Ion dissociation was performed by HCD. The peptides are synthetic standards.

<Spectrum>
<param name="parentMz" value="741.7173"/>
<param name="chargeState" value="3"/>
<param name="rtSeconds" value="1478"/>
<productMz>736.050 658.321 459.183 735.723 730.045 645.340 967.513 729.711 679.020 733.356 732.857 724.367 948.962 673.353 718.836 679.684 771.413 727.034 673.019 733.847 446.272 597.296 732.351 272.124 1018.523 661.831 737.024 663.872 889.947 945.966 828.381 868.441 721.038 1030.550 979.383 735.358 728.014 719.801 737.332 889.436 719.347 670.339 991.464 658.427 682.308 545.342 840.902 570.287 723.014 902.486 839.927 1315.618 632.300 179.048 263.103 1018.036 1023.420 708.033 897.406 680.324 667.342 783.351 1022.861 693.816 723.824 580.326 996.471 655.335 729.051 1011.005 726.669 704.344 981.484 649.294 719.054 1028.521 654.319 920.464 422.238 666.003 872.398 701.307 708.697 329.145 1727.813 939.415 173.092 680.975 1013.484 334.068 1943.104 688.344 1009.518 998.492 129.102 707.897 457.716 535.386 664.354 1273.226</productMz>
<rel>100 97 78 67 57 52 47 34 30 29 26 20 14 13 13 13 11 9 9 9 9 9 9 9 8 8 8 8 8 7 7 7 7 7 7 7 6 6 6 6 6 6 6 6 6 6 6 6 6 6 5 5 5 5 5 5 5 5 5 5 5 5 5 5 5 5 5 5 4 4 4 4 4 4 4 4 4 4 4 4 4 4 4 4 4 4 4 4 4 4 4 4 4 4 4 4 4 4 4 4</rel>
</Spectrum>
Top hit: TSTPTGHGASPAKQDELVISAR
Confidence: very strong, 99%
Not ruled out: n/a
Mods: none
Mass error: +0.4 ppm
Annotated peaks:
* 272.124 = b3-H2O
* 446.272 = y4
* 545.342 = y5
* 597.296 = b13++
* 645.340 = y19+++
* 654.319 = a7
* 658.427 = y6
* 663.872 = y12++
* 679.020 = y20+++
* 682.308 = b7
* 708.033 = y21+++
* 718.836 = b15++
* 735.723 = precursor-H2O+++
* 736.050 = precursor-NH3+++
* 771.413 = y15++
* 783.351 = b16++
* 868.441 = y17++
* 889.436 = b18++
* 897.406 = b10
* 902.486 = y8
* 945.966 = b19++
* 967.513 = y19++
* 1009.518 = y20-NH3++
* 1018.036 = y20++
* 1030.550 = y9